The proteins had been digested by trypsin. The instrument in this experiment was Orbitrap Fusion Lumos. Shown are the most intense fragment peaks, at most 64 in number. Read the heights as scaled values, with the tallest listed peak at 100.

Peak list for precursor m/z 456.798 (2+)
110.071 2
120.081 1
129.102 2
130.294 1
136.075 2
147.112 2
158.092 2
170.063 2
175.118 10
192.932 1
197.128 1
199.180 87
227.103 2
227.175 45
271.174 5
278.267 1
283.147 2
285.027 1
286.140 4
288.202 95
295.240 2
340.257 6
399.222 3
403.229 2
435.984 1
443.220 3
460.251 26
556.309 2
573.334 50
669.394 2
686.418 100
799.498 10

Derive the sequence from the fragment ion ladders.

Precursor m/z 456.798 at 2+ works out to 911.581 Da neutral mass.

Start at 19.018 (water plus a proton) and follow the y series from the C-terminus:
y1 175.118: +156.100 = R
y2 288.202: +113.084 = L/I
y3 403.229: +115.027 = D
y4 460.251: +57.022 = G
y5 573.334: +113.083 = L/I
y6 686.418: +113.084 = L/I
y7 799.498: +113.080 = L/I
Final y -> MH+: 113.09 = L/I

Stepping through the b ions from the N-terminus, beginning from a proton (1.007):
b2 227.175: +226.168 = perhaps L/I + L/I
b3 340.257: +113.082 = L/I

The matched sequence, LIILGDIR, has a theoretical mass of 911.580 Da. Telling L from I takes more than these masses.

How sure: 0.99
Ion assignments: 175.118 is y1, 288.202 is y2, 403.229 is y3, 460.251 is y4, 573.334 is y5, 686.418 is y6, 799.498 is y7, 227.175 is b2, 340.257 is b3, 158.092 is y1-NH3, 271.174 is y2-NH3, 443.220 is y4-NH3, 556.309 is y5-NH3, 669.394 is y6-NH3, 199.180 is a2, 286.140 is LGD internal, 399.222 is ILGD internal